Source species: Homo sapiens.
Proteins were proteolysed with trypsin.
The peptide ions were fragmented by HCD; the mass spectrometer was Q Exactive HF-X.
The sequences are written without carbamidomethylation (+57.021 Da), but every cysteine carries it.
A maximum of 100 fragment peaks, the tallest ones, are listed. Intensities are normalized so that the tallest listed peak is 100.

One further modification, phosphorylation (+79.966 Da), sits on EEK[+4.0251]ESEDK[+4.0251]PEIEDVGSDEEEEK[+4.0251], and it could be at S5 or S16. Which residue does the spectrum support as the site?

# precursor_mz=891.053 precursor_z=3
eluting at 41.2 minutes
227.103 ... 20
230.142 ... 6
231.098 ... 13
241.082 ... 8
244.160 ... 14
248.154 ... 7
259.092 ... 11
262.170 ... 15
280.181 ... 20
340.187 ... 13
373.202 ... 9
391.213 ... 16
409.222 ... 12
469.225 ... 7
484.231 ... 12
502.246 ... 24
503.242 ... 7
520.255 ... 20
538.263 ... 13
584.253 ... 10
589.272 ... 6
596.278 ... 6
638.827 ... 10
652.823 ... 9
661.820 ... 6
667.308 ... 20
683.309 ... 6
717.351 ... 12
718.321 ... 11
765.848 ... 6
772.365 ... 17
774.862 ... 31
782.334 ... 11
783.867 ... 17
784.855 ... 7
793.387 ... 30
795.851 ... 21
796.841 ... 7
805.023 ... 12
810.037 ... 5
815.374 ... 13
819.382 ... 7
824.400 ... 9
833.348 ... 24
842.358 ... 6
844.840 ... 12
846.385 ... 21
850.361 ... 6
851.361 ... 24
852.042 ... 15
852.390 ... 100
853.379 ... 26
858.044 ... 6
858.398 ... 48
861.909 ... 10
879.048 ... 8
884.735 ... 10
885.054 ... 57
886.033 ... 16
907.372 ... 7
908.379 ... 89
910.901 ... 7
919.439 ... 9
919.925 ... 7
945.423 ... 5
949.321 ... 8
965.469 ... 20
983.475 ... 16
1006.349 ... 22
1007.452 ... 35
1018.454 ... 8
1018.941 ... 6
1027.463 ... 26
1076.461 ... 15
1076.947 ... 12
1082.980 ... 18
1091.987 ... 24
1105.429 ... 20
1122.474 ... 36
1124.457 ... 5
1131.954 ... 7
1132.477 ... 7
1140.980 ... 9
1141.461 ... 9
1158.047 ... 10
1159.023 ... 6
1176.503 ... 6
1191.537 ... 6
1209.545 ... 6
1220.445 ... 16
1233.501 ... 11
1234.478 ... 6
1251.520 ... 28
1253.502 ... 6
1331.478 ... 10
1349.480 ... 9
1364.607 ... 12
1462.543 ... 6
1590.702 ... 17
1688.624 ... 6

site: S16 | peptide: EEK[+4.0251]ESEDK[+4.0251]PEIEDVGS[+79.9663]DEEEEK[+4.0251]. S16 accounts for b13(2+) at 783.867, y8 at 1006.349 and y9 at 1105.429, which S5 cannot do.

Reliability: 99%
Peak assignments:
  227.103 int PE
  231.098 a2
  241.082 b2-H2O
  248.154 int DK[+4.0251]
  259.092 b2
  262.170 y2-H2O
  280.181 y2
  340.187 int PEI
  373.202 b3-H2O
  391.213 b3
  409.222 y3
  502.246 b4-H2O
  520.255 b4
  538.263 y4
  584.253 int PEIED
  589.272 b5-H2O
  596.278 b10-H2O(2+)
  652.823 b11-H2O(2+)
  661.820 b11(2+)
  667.308 y5
  717.351 b12-H2O(2+)
  718.321 b6-H2O
  774.862 b13-H2O(2+)
  782.334 y6
  783.867 b13(2+)
  795.851 y14-H3PO4(2+)
  805.023 y20(3+)
  824.400 b14-H2O(2+)
  833.348 b7-H2O
  844.840 y14(2+)
  851.361 b7
  858.398 parent-H3PO4(3+)
  861.909 b15(2+)
  885.054 parent-H2O(3+)
  908.379 y8-H3PO4
  910.901 y15(2+)
  919.439 y16-H3PO4(2+)
  945.423 b16(2+)
  949.321 y7
  965.469 b8-H2O
  983.475 b8
  1006.349 y8
  1007.452 y9-H3PO4
  1018.454 b18-H3PO4(2+)
  1027.463 y18-H3PO4(2+)
  1076.461 y18(2+)
  1082.980 b19-H3PO4(2+)
  1091.987 y19-H3PO4(2+)
  1105.429 y9
  1122.474 y10-H3PO4
  1131.954 b19(2+)
  1132.477 y19-NH3(2+)
  1140.980 y19(2+)
  1158.047 y20-H3PO4(2+)
  1220.445 y10
  1251.520 y11-H3PO4
  1331.478 y11-H2O
  1349.480 y11
  1364.607 y12-H3PO4
  1590.702 y14-H3PO4